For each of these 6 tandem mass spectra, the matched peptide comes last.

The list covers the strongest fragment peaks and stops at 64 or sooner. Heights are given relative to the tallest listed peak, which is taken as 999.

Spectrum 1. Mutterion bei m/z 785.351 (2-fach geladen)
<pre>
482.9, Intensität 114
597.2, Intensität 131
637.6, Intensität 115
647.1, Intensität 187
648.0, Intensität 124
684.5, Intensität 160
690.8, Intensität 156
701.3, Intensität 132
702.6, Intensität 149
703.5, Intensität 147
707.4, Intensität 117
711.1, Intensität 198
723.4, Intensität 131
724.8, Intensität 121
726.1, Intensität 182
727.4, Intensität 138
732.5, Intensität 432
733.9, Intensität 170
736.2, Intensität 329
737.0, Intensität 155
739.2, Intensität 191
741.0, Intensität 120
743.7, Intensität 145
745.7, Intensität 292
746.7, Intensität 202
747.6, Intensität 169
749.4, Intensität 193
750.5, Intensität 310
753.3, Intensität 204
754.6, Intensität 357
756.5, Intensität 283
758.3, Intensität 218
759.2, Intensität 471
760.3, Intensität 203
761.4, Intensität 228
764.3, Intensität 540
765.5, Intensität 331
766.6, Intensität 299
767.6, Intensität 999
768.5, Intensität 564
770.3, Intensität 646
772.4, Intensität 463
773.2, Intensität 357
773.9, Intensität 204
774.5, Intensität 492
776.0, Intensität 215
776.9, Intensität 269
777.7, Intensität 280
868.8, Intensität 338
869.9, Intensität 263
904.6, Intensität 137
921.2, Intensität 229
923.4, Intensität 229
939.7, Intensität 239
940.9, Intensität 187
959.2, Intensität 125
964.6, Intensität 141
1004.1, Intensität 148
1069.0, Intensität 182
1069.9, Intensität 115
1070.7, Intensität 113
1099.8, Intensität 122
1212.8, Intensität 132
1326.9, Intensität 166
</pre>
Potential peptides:
#1 DQEEEAPATEEPPK (90%)
Calculated mass: 1568.6842 Da | Share of listed intensity explained: 7%
Explained peaks:
<pre>
482.9, Intensität 114 <?>
597.2, Intensität 131 <?>
637.6, Intensität 115 <?>
647.1, Intensität 187 <?>
648.0, Intensität 124 <?>
684.5, Intensität 160 <b6-H2O>
690.8, Intensität 156 <?>
701.3, Intensität 132 <?>
702.6, Intensität 149 <b6>
703.5, Intensität 147 <?>
707.4, Intensität 117 <?>
711.1, Intensität 198 <?>
723.4, Intensität 131 <?>
724.8, Intensität 121 <?>
726.1, Intensität 182 <?>
727.4, Intensität 138 <?>
732.5, Intensität 432 <?>
733.9, Intensität 170 <?>
736.2, Intensität 329 <?>
737.0, Intensität 155 <?>
739.2, Intensität 191 <?>
741.0, Intensität 120 <?>
743.7, Intensität 145 <?>
745.7, Intensität 292 <?>
746.7, Intensität 202 <?>
747.6, Intensität 169 <?>
749.4, Intensität 193 <?>
750.5, Intensität 310 <?>
753.3, Intensität 204 <?>
754.6, Intensität 357 <?>
756.5, Intensität 283 <?>
758.3, Intensität 218 <?>
759.2, Intensität 471 <?>
760.3, Intensität 203 <?>
761.4, Intensität 228 <?>
764.3, Intensität 540 <?>
765.5, Intensität 331 <?>
766.6, Intensität 299 <?>
767.6, Intensität 999 <?>
768.5, Intensität 564 <?>
770.3, Intensität 646 <?>
772.4, Intensität 463 <?>
773.2, Intensität 357 <?>
773.9, Intensität 204 <?>
774.5, Intensität 492 <?>
776.0, Intensität 215 <?>
776.9, Intensität 269 <?>
777.7, Intensität 280 <?>
868.8, Intensität 338 <y8>
869.9, Intensität 263 <?>
904.6, Intensität 137 <?>
921.2, Intensität 229 <?>
923.4, Intensität 229 <?>
939.7, Intensität 239 <y9>
940.9, Intensität 187 <?>
959.2, Intensität 125 <?>
964.6, Intensität 141 <?>
1004.1, Intensität 148 <?>
1069.0, Intensität 182 <?>
1069.9, Intensität 115 <?>
1070.7, Intensität 113 <?>
1099.8, Intensität 122 <?>
1212.8, Intensität 132 <?>
1326.9, Intensität 166 <y12>
</pre>

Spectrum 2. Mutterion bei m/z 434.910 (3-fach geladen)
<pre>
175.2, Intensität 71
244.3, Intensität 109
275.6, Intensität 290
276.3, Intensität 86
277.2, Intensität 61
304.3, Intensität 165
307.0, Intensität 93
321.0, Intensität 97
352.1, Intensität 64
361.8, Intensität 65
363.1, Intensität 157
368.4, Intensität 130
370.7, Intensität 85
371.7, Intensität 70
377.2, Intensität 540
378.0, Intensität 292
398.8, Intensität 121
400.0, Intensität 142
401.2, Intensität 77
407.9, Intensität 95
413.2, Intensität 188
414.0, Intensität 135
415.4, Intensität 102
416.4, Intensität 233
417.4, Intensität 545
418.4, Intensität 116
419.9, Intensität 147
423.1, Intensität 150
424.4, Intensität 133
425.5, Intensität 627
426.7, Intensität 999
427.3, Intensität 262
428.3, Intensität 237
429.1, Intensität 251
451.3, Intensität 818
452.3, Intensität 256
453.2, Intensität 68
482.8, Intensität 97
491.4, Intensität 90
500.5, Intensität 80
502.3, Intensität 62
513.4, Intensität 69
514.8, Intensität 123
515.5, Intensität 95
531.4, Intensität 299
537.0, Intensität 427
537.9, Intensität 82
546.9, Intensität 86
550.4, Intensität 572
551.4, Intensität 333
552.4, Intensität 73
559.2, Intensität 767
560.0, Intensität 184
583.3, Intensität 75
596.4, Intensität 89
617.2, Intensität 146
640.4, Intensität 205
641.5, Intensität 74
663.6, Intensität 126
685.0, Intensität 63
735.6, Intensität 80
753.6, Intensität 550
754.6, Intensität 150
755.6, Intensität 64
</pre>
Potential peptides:
#1 ADSRPLIVFER (99%)
Calculated mass: 1301.7092 Da | Share of listed intensity explained: 44%
Explained peaks:
<pre>
175.2, Intensität 71 <y1>
244.3, Intensität 109 <?>
275.6, Intensität 290 <?>
276.3, Intensität 86 <?>
277.2, Intensität 61 <?>
304.3, Intensität 165 <y2>
307.0, Intensität 93 <?>
321.0, Intensität 97 <b6(2+)>
352.1, Intensität 64 <?>
361.8, Intensität 65 <?>
363.1, Intensität 157 <?>
368.4, Intensität 130 <b7-H2O(2+)>
370.7, Intensität 85 <?>
371.7, Intensität 70 <?>
377.2, Intensität 540 <b7(2+)>
378.0, Intensität 292 <?>
398.8, Intensität 121 <?>
400.0, Intensität 142 <?>
401.2, Intensität 77 <?>
407.9, Intensität 95 <?>
413.2, Intensität 188 <?>
414.0, Intensität 135 <?>
415.4, Intensität 102 <?>
416.4, Intensität 233 <?>
417.4, Intensität 545 <?>
418.4, Intensität 116 <?>
419.9, Intensität 147 <?>
423.1, Intensität 150 <?>
424.4, Intensität 133 <?>
425.5, Intensität 627 <?>
426.7, Intensität 999 <b8(2+)>
427.3, Intensität 262 <?>
428.3, Intensität 237 <?>
429.1, Intensität 251 <?>
451.3, Intensität 818 <y3>
452.3, Intensität 256 <y3+i>
453.2, Intensität 68 <?>
482.8, Intensität 97 <?>
491.4, Intensität 90 <b9-H2O(2+)>
500.5, Intensität 80 <b9(2+)>
502.3, Intensität 62 <?>
513.4, Intensität 69 <?>
514.8, Intensität 123 <?>
515.5, Intensität 95 <y8(2+)>
531.4, Intensität 299 <?>
537.0, Intensität 427 <?>
537.9, Intensität 82 <?>
546.9, Intensität 86 <?>
550.4, Intensität 572 <y4>
551.4, Intensität 333 <?>
552.4, Intensität 73 <?>
559.2, Intensität 767 <y9(2+)>
560.0, Intensität 184 <?>
583.3, Intensität 75 <?>
596.4, Intensität 89 <?>
617.2, Intensität 146 <?>
640.4, Intensität 205 <b6>
641.5, Intensität 74 <b6+i>
663.6, Intensität 126 <y5>
685.0, Intensität 63 <?>
735.6, Intensität 80 <?>
753.6, Intensität 550 <b7>
754.6, Intensität 150 <b7+i>
755.6, Intensität 64 <?>
</pre>

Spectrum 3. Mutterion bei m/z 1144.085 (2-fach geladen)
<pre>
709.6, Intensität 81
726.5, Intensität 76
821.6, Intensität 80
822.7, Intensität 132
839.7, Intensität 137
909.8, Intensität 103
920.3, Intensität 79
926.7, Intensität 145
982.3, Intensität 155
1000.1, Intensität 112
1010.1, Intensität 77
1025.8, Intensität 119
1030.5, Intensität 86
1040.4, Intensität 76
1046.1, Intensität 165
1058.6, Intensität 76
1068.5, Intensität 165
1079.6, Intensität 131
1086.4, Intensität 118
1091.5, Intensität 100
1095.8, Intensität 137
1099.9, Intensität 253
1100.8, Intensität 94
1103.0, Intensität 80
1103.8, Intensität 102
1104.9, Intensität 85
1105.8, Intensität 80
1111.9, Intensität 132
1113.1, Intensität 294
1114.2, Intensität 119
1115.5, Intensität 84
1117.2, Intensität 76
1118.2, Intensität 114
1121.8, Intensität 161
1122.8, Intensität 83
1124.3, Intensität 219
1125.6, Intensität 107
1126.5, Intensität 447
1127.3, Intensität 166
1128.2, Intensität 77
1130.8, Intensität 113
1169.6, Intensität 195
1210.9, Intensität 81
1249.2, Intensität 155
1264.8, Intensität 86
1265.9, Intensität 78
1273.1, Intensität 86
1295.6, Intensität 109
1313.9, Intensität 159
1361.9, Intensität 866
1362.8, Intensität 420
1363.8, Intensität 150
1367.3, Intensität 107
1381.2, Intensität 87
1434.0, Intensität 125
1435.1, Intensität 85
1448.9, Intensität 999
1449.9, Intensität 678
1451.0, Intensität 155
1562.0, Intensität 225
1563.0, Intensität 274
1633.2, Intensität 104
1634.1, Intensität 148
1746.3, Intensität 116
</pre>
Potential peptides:
#1 QNSVILAISPANQDIATSDAMK (90%)
Calculated mass: 2286.1526 Da | Share of listed intensity explained: 41%
Explained peaks:
<pre>
709.6, Intensität 81 <b7-NH3>
726.5, Intensität 76 <b7>
821.6, Intensität 80 <?>
822.7, Intensität 132 <b8-NH3>
839.7, Intensität 137 <b8>
909.8, Intensität 103 <b9-NH3>
920.3, Intensität 79 <?>
926.7, Intensität 145 <b9>
982.3, Intensität 155 <?>
1000.1, Intensität 112 <?>
1010.1, Intensität 77 <?>
1025.8, Intensität 119 <?>
1030.5, Intensität 86 <?>
1040.4, Intensität 76 <?>
1046.1, Intensität 165 <?>
1058.6, Intensität 76 <?>
1068.5, Intensität 165 <?>
1079.6, Intensität 131 <y10>
1086.4, Intensität 118 <?>
1091.5, Intensität 100 <?>
1095.8, Intensität 137 <?>
1099.9, Intensität 253 <?>
1100.8, Intensität 94 <?>
1103.0, Intensität 80 <?>
1103.8, Intensität 102 <?>
1104.9, Intensität 85 <?>
1105.8, Intensität 80 <?>
1111.9, Intensität 132 <?>
1113.1, Intensität 294 <?>
1114.2, Intensität 119 <?>
1115.5, Intensität 84 <?>
1117.2, Intensität 76 <?>
1118.2, Intensität 114 <?>
1121.8, Intensität 161 <?>
1122.8, Intensität 83 <?>
1124.3, Intensität 219 <?>
1125.6, Intensität 107 <?>
1126.5, Intensität 447 <?>
1127.3, Intensität 166 <?>
1128.2, Intensität 77 <?>
1130.8, Intensität 113 <?>
1169.6, Intensität 195 <?>
1210.9, Intensität 81 <?>
1249.2, Intensität 155 <?>
1264.8, Intensität 86 <y12>
1265.9, Intensität 78 <y12+i>
1273.1, Intensität 86 <?>
1295.6, Intensität 109 <?>
1313.9, Intensität 159 <?>
1361.9, Intensität 866 <y13>
1362.8, Intensität 420 <y13+i>
1363.8, Intensität 150 <?>
1367.3, Intensität 107 <?>
1381.2, Intensität 87 <?>
1434.0, Intensität 125 <b14-H2O>
1435.1, Intensität 85 <b14-H2O+i>
1448.9, Intensität 999 <y14>
1449.9, Intensität 678 <y14+i>
1451.0, Intensität 155 <?>
1562.0, Intensität 225 <y15>
1563.0, Intensität 274 <?>
1633.2, Intensität 104 <?>
1634.1, Intensität 148 <?>
1746.3, Intensität 116 <?>
</pre>

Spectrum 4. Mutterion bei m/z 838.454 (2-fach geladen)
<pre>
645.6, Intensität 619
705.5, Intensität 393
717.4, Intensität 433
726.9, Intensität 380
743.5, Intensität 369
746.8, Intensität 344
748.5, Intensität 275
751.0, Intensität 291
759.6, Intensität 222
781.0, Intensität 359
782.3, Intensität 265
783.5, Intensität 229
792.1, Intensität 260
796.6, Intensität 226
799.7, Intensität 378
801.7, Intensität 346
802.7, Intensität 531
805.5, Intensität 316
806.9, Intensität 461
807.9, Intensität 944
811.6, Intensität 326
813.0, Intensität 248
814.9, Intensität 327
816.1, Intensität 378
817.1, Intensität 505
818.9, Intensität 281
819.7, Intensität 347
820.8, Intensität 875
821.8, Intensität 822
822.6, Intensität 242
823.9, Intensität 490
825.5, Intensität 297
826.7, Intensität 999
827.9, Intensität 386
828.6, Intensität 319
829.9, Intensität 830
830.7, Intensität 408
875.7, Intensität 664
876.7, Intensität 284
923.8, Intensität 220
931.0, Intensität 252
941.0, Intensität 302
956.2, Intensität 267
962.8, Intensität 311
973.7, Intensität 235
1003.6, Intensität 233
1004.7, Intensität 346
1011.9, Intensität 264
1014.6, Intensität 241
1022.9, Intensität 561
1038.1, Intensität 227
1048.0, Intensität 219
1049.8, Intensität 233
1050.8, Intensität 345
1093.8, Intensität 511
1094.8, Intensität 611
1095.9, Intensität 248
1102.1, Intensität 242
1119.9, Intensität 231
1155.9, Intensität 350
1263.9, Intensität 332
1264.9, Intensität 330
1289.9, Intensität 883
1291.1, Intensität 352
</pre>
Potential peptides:
#1 LADIGIAM[+15.9949]GITGTEVAK (99%)
Calculated mass: 1674.8862 Da | Share of listed intensity explained: 19%
Explained peaks:
<pre>
645.6, Intensität 619 <?>
705.5, Intensität 393 <y7>
717.4, Intensität 433 <?>
726.9, Intensität 380 <?>
743.5, Intensität 369 <?>
746.8, Intensität 344 <y15(2+)>
748.5, Intensität 275 <?>
751.0, Intensität 291 <?>
759.6, Intensität 222 <?>
781.0, Intensität 359 <?>
782.3, Intensität 265 <y16(2+)>
783.5, Intensität 229 <b8-H2O>
792.1, Intensität 260 <?>
796.6, Intensität 226 <?>
799.7, Intensität 378 <?>
801.7, Intensität 346 <?>
802.7, Intensität 531 <?>
805.5, Intensität 316 <?>
806.9, Intensität 461 <?>
807.9, Intensität 944 <?>
811.6, Intensität 326 <?>
813.0, Intensität 248 <?>
814.9, Intensität 327 <?>
816.1, Intensität 378 <?>
817.1, Intensität 505 <?>
818.9, Intensität 281 <?>
819.7, Intensität 347 <?>
820.8, Intensität 875 <?>
821.8, Intensität 822 <?>
822.6, Intensität 242 <?>
823.9, Intensität 490 <?>
825.5, Intensität 297 <?>
826.7, Intensität 999 <?>
827.9, Intensität 386 <?>
828.6, Intensität 319 <?>
829.9, Intensität 830 <prec-H2O(2+)>
830.7, Intensität 408 <?>
875.7, Intensität 664 <y9>
876.7, Intensität 284 <y9+i>
923.8, Intensität 220 <?>
931.0, Intensität 252 <?>
941.0, Intensität 302 <?>
956.2, Intensität 267 <?>
962.8, Intensität 311 <?>
973.7, Intensität 235 <?>
1003.6, Intensität 233 <?>
1004.7, Intensität 346 <?>
1011.9, Intensität 264 <?>
1014.6, Intensität 241 <?>
1022.9, Intensität 561 <y10>
1038.1, Intensität 227 <?>
1048.0, Intensität 219 <?>
1049.8, Intensität 233 <?>
1050.8, Intensität 345 <?>
1093.8, Intensität 511 <y11>
1094.8, Intensität 611 <?>
1095.9, Intensität 248 <?>
1102.1, Intensität 242 <?>
1119.9, Intensität 231 <?>
1155.9, Intensität 350 <?>
1263.9, Intensität 332 <y13>
1264.9, Intensität 330 <y13+i>
1289.9, Intensität 883 <?>
1291.1, Intensität 352 <?>
</pre>

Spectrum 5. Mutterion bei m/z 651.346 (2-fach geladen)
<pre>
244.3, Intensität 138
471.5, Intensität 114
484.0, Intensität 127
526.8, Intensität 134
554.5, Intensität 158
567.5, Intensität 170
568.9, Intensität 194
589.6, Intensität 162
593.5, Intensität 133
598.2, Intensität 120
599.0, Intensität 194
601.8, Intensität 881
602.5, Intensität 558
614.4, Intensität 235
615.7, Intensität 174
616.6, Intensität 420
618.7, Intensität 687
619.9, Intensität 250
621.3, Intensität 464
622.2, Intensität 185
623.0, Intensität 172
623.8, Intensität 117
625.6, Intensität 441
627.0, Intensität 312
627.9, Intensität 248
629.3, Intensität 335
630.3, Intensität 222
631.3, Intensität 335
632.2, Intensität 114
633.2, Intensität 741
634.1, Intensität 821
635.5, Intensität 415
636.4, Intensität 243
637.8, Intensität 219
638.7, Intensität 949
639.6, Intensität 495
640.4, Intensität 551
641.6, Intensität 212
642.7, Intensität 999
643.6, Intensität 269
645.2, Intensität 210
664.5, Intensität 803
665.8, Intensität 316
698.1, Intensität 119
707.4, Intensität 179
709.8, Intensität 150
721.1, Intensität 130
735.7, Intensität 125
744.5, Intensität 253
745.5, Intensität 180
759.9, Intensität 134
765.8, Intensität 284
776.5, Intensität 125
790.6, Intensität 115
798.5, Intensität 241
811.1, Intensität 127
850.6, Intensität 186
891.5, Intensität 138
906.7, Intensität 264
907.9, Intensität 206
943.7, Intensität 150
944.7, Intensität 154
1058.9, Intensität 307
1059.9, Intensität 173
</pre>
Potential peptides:
#1 VPAQNQPPPEPK (90%)
Calculated mass: 1300.6776 Da | Share of listed intensity explained: 24%
Explained peaks:
<pre>
244.3, Intensität 138 <y2>
471.5, Intensität 114 <?>
484.0, Intensität 127 <?>
526.8, Intensität 134 <?>
554.5, Intensität 158 <?>
567.5, Intensität 170 <y5>
568.9, Intensität 194 <?>
589.6, Intensität 162 <?>
593.5, Intensität 133 <?>
598.2, Intensität 120 <?>
599.0, Intensität 194 <?>
601.8, Intensität 881 <?>
602.5, Intensität 558 <?>
614.4, Intensität 235 <?>
615.7, Intensität 174 <?>
616.6, Intensität 420 <?>
618.7, Intensität 687 <?>
619.9, Intensität 250 <?>
621.3, Intensität 464 <?>
622.2, Intensität 185 <?>
623.0, Intensität 172 <?>
623.8, Intensität 117 <?>
625.6, Intensität 441 <?>
627.0, Intensität 312 <?>
627.9, Intensität 248 <?>
629.3, Intensität 335 <?>
630.3, Intensität 222 <?>
631.3, Intensität 335 <?>
632.2, Intensität 114 <?>
633.2, Intensität 741 <?>
634.1, Intensität 821 <?>
635.5, Intensität 415 <?>
636.4, Intensität 243 <?>
637.8, Intensität 219 <?>
638.7, Intensität 949 <b6>
639.6, Intensität 495 <b6+i>
640.4, Intensität 551 <?>
641.6, Intensität 212 <?>
642.7, Intensität 999 <prec-H2O(2+)>
643.6, Intensität 269 <?>
645.2, Intensität 210 <?>
664.5, Intensität 803 <y6>
665.8, Intensität 316 <?>
698.1, Intensität 119 <?>
707.4, Intensität 179 <?>
709.8, Intensität 150 <?>
721.1, Intensität 130 <?>
735.7, Intensität 125 <b7>
744.5, Intensität 253 <?>
745.5, Intensität 180 <?>
759.9, Intensität 134 <?>
765.8, Intensität 284 <?>
776.5, Intensität 125 <?>
790.6, Intensität 115 <?>
798.5, Intensität 241 <?>
811.1, Intensität 127 <?>
850.6, Intensität 186 <?>
891.5, Intensität 138 <?>
906.7, Intensität 264 <y8>
907.9, Intensität 206 <?>
943.7, Intensität 150 <?>
944.7, Intensität 154 <?>
1058.9, Intensität 307 <b10>
1059.9, Intensität 173 <b10+i>
</pre>

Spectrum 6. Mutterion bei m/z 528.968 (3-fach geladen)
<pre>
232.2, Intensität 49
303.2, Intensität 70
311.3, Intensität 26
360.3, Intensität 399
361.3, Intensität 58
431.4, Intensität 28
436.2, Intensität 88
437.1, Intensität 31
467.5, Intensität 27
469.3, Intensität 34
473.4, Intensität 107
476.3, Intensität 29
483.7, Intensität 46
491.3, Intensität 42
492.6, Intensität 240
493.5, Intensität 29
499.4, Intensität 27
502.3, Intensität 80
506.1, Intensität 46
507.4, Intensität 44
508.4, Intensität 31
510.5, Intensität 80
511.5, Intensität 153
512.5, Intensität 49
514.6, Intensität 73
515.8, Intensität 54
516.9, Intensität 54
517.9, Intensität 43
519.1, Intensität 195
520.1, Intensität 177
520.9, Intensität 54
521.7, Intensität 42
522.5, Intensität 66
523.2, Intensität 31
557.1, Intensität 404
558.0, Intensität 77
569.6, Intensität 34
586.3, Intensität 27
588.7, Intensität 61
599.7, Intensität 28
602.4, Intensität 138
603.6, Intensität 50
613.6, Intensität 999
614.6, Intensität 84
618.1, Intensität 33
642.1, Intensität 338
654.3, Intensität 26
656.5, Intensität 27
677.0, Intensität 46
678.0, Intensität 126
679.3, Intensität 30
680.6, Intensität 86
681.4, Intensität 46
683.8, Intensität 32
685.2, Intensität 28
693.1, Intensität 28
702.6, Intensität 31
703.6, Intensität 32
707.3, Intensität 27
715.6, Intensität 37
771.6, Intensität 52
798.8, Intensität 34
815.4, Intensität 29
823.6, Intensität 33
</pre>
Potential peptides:
#1 LRPNFELLELGAGR (90%)
Calculated mass: 1583.8784 Da | Share of listed intensity explained: 53%
Explained peaks:
<pre>
232.2, Intensität 49 <y2>
303.2, Intensität 70 <y3>
311.3, Intensität 26 <?>
360.3, Intensität 399 <y4>
361.3, Intensität 58 <y4+i>
431.4, Intensität 28 <?>
436.2, Intensität 88 <b7(2+)>
437.1, Intensität 31 <?>
467.5, Intensität 27 <?>
469.3, Intensität 34 <?>
473.4, Intensität 107 <y5>
476.3, Intensität 29 <?>
483.7, Intensität 46 <?>
491.3, Intensität 42 <?>
492.6, Intensität 240 <b8(2+)>
493.5, Intensität 29 <?>
499.4, Intensität 27 <?>
502.3, Intensität 80 <?>
506.1, Intensität 46 <?>
507.4, Intensität 44 <?>
508.4, Intensität 31 <?>
510.5, Intensität 80 <?>
511.5, Intensität 153 <?>
512.5, Intensität 49 <?>
514.6, Intensität 73 <?>
515.8, Intensität 54 <?>
516.9, Intensität 54 <?>
517.9, Intensität 43 <?>
519.1, Intensität 195 <?>
520.1, Intensität 177 <?>
520.9, Intensität 54 <?>
521.7, Intensität 42 <?>
522.5, Intensität 66 <?>
523.2, Intensität 31 <?>
557.1, Intensität 404 <b9(2+)>
558.0, Intensität 77 <?>
569.6, Intensität 34 <?>
586.3, Intensität 27 <?>
588.7, Intensität 61 <?>
599.7, Intensität 28 <?>
602.4, Intensität 138 <y6>
603.6, Intensität 50 <y6+i>
613.6, Intensität 999 <b10(2+)>
614.6, Intensität 84 <?>
618.1, Intensität 33 <?>
642.1, Intensität 338 <b11(2+)>
654.3, Intensität 26 <?>
656.5, Intensität 27 <?>
677.0, Intensität 46 <?>
678.0, Intensität 126 <?>
679.3, Intensität 30 <?>
680.6, Intensität 86 <?>
681.4, Intensität 46 <?>
683.8, Intensität 32 <?>
685.2, Intensität 28 <?>
693.1, Intensität 28 <?>
702.6, Intensität 31 <?>
703.6, Intensität 32 <?>
707.3, Intensität 27 <?>
715.6, Intensität 37 <y7>
771.6, Intensität 52 <?>
798.8, Intensität 34 <?>
815.4, Intensität 29 <?>
823.6, Intensität 33 <?>
</pre>

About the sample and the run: Sample: Selaginella moellendorffii. Proteolysis was carried out with trypsin. The spectra were recorded on Orbitrap Fusion Lumos. Fragment m/z values are accurate only to about 0.5.